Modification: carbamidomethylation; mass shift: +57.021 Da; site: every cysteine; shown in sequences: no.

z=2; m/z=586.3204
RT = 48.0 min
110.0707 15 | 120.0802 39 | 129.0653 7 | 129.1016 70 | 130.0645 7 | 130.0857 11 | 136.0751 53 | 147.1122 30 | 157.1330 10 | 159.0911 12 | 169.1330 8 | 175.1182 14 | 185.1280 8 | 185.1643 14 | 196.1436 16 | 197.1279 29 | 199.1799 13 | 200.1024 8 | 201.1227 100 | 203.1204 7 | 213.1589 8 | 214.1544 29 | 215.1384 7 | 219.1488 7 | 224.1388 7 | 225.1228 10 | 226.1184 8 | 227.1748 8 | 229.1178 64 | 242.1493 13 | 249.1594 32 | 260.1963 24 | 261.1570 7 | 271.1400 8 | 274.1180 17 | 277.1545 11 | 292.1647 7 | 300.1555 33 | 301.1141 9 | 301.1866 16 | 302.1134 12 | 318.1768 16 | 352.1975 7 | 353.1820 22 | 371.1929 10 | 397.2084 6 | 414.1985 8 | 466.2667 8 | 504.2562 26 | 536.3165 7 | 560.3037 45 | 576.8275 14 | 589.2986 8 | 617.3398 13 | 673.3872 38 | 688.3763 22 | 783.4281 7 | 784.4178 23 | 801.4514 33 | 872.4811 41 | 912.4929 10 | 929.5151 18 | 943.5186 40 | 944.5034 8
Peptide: DLAAQLGQDLK
Confidence in the match: very high, 99%
Alternatives: -
Formula: C50H86N14O18
Calculated monoisotopic mass: 1170.6245 Da
Backbone bonds with an ion: 7 of 10
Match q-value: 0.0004
Residues whose order the peaks leave open: D1-L2, G7-D9
Assigned peaks: 147.1122 -> y1 +K, 260.1963 -> y2 +L, 560.3037 -> y5 +GQD, 673.3872 -> y6 +L, 801.4514 -> y7 +Q, 872.4811 -> y8 +A, 943.5186 -> y9 +A, 229.1178 -> b2 +DL, 300.1555 -> b3 +A, 371.1929 -> b4 +A, 129.1016 -> y1-H2O, 130.0857 -> y1-NH3, 783.4281 -> y7-H2O, 784.4178 -> y7-NH3, 353.1820 -> b4-H2O, 201.1227 -> a2, 157.1330 -> LA-CO internal, 185.1280 -> LA internal, 200.1024 -> AQ internal, 214.1544 -> QL-CO internal, 242.1493 -> QL internal, 271.1400 -> AAQ internal, 301.1141 -> GQD internal, 414.1985 -> LGQD internal

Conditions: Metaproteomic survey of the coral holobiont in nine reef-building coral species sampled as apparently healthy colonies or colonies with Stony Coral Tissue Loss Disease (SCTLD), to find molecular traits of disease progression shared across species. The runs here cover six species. Sample details: organism: Meandrina meandrites; material: coral nubbin (tissue with skeleton). Proteins were subjected to digestion with trypsin. Tandem mass spectra were obtained on Orbitrap Fusion Lumos.